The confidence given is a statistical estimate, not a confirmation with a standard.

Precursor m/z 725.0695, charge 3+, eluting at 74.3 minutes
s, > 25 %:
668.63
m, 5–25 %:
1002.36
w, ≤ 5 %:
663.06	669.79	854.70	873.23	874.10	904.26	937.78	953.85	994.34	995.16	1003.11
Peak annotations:
y15++ 854.70
y18++ 1002.36
y18+++ 668.63
Matches:
  GIPVVFLSVLAQKEDIEMGK - uncertain

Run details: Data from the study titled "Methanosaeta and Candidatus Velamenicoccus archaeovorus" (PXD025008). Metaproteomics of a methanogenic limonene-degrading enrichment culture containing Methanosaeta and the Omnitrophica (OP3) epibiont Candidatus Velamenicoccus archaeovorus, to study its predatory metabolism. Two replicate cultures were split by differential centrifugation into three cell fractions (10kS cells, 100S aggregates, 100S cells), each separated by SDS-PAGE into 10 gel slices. Digested with trypsin. Tandem mass spectra were obtained on LTQ Orbitrap Velos by means of CID fragmentation. MS2 resolution: low (0.5 m/z tolerance).